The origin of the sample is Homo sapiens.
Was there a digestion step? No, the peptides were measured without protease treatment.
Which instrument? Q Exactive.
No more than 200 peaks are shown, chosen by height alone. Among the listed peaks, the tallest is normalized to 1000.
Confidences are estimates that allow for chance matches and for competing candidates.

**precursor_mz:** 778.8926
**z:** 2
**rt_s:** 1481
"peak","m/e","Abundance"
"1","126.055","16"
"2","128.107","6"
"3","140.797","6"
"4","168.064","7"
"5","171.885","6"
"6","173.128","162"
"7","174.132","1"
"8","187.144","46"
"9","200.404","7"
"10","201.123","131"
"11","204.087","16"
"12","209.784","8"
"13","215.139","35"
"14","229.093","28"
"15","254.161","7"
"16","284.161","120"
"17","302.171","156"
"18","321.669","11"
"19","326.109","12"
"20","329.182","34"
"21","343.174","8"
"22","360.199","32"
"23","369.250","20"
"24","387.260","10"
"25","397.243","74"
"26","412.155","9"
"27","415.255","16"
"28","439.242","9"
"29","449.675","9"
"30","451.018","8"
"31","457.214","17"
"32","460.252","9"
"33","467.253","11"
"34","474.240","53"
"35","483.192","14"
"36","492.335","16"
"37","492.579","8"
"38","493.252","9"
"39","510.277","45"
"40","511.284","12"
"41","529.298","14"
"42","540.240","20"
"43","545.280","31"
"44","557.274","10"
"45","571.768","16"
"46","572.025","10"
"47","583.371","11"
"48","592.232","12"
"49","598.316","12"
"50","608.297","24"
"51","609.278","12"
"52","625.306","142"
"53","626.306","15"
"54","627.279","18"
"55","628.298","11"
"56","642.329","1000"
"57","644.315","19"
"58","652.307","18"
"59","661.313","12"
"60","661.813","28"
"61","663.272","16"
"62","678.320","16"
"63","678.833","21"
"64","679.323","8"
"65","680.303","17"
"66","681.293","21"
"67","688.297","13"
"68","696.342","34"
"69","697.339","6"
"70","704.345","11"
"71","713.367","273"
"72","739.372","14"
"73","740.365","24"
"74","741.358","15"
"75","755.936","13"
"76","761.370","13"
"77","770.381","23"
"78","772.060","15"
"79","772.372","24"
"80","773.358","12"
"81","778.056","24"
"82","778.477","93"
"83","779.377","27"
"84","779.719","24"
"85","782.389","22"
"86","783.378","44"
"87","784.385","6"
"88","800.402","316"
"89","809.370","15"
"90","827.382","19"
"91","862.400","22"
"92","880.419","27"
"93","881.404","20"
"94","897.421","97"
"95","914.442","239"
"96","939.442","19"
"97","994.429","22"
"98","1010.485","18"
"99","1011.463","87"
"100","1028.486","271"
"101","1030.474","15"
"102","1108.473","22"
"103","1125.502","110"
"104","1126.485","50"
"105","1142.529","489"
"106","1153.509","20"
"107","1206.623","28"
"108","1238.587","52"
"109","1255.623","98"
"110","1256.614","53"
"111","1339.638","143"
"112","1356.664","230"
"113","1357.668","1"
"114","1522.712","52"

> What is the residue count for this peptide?
Its length is 15 residues.

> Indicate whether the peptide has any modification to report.
Negative.

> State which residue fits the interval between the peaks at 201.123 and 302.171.
Observed 101.048, residue mass 101.048, matched to threonine (T).

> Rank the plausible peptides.
- TVTLNNNSAPANRAN | confident, 99%

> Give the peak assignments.
| m/z | ion |
|---|---|
| 642.329 | y6 |
| 1142.529 | y11 |
| 800.402 | y8 |
| 713.367 | y7 |
| 1028.486 | y10 |
| 914.442 | y9 |
| 1356.664 | y13 |
| 173.128 | a2 |
| 302.171 | b3 |
| 1339.638 | y13-NH3 |
| 625.306 | y6-NH3 |
| 201.123 | b2 |
| 284.161 | b3-H2O |
| 1125.502 | y11-NH3 |
| 1255.623 | y12 |
| 897.421 | y9-NH3 |
| 1011.463 | y10-NH3 |
| 397.243 | b4-H2O |
| 474.240 | y4 |
| 1238.587 | y12-NH3 |
| 187.144 | int(TL-CO) |
| 510.277 | int(PANRA) |
| 783.378 | y8-NH3 |
| 215.139 | int(TL) |
| 696.342 | y7-NH3 |
| 329.182 | int(TLN) |
| 360.199 | y3 |
| 545.280 | y5 |
| 229.093 | int(NN) |
| 770.381 | parent-NH3++ |
| 782.389 | y8-H2O |
| 678.833 | y13++ |
| 827.382 | b8-NH3 |
| 457.214 | y4-NH3 |
| 415.255 | b4 |
| 571.768 | y11++ |
| 626.306 | y6-NH3 isotope |
| 739.372 | b7-H2O |
| 529.298 | b5 |
| 511.284 | int(PANRA) isotope |
| 704.345 | b14-NH3++ |
| 387.260 | a4 |
| 439.242 | int(PANR) |
| 343.174 | y3-NH3 |
| 784.385 | y8-NH3 isotope |
| 697.339 | y7-NH3 isotope |
| 1357.668 | y13 isotope |
| 174.132 | a2 isotope |

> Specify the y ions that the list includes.
y3, y4, y5, y6, y7, y8, y9, y10, y11, y12 and y13.

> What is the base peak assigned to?
Peak m/z 642.329 -> y6: the last 6 residues (PANRAN), charge 1+.

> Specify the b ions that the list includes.
b2, b3, b4 and b5.